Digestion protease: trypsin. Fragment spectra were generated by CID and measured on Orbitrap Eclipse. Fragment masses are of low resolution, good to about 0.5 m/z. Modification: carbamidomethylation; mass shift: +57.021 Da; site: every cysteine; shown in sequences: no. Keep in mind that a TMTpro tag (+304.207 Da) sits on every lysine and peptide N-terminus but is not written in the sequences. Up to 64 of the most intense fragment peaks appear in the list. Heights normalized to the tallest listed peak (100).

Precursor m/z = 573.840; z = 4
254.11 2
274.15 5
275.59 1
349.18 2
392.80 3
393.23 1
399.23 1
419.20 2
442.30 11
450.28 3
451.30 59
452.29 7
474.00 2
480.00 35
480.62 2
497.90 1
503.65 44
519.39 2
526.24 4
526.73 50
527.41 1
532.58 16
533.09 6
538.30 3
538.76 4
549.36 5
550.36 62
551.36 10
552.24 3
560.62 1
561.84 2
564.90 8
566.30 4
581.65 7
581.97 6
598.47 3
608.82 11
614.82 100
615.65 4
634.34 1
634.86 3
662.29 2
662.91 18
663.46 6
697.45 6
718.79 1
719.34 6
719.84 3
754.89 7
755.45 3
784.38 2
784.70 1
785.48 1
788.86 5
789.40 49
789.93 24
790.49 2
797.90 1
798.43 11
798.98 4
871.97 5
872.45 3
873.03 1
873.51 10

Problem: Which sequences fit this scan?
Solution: {"DKGQSAELASFVK": 0.99}

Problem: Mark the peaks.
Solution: 451.30 = y1, 550.36 = y2, 697.45 = y3, 784.38 = y4, 549.36 = y7++, 598.47 = b6++, 662.91 = b7++, 754.89 = b9++, 798.43 = b10++, 871.97 = b11++, 789.40 = b10-H2O++, 452.29 = y1 isotope, 551.36 = y2 isotope

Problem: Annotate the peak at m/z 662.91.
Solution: m/z: 662.91 | Ion: b7++ | Description: the first 7 residues (DKGQSAE), charge 2+

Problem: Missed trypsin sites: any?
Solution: 1 left uncut: after K2.